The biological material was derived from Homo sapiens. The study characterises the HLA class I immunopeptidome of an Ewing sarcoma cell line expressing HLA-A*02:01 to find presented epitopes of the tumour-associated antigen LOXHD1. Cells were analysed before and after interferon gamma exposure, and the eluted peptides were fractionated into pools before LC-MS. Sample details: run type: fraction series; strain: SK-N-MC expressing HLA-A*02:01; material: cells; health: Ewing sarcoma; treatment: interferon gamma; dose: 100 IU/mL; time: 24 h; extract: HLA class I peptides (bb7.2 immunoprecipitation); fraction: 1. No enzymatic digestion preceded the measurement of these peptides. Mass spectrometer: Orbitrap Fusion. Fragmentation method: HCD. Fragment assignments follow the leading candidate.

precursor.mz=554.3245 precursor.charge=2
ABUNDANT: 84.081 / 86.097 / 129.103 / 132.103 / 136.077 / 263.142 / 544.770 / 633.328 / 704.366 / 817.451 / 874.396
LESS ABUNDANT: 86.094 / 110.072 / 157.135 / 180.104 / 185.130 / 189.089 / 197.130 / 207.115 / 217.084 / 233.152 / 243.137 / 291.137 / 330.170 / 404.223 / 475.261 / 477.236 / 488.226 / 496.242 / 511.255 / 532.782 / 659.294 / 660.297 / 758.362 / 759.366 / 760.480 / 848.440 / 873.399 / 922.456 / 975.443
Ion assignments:
y1 +I: 132.103
b6: 760.480
y2-H2O: 243.137
y3-H2O: 330.170
y7-H2O: 848.440
immonium K-NH3: 84.081
immonium L/I: 86.097
immonium Y: 136.077
Best candidate: KLKNYISEI
Est. probability: 90%
Not ruled out: nothing close
Modified residues: none | Molecular formula: C51H86N12O15 | Monoisotopic mass: 1106.6336 Da | Precursor error: +0.8 ppm | Source protein: Cytoplasmic dynein 2 heavy chain 1 (DYNC2H1, Q8NCM8) | Organism: Homo sapiens | Measured neutral mass: 1106.634 Da | Residues the ladder does not order: K1-I6, S7-E8